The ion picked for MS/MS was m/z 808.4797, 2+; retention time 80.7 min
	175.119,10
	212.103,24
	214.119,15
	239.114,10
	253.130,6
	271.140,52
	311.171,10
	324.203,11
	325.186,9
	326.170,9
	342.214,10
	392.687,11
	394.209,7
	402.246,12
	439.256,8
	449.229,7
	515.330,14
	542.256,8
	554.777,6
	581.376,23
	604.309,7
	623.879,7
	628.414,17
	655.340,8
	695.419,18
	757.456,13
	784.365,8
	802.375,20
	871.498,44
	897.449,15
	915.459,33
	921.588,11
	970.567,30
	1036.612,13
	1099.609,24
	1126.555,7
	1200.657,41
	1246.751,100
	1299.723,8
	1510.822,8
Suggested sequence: VNGVPLDLINPPVLR
Estimated confidence: confident
Modified residues: none
Calculated monoisotopic mass: 1614.9457 Da
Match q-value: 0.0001
Annotation: y1 = 175.119; y5 = 581.376; y6 = 695.419; y8 = 921.588; y9 = 1036.612; y11 = 1246.751; y11^2+ = 623.879; b2 = 214.119; b3 = 271.140; b3-H2O = 253.130; int INP = 325.186; int PLD = 326.170; int PLDL = 439.256

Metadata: The analysed material came from Entamoeba histolytica HM-1:IMSS. The study asks which proteins bind the Rho small GTPase EhRacM, a negative regulator of macropinocytosis in Entamoeba histolytica. HA-tagged EhRacM and an empty HA vector (mock) were expressed in trophozoites, crosslinked, and immunoprecipitated with anti-HA. Three independent co-IP pairs were analysed by shotgun proteomics. The digestion used trypsin. The instrument in this experiment was Orbitrap Fusion Lumos.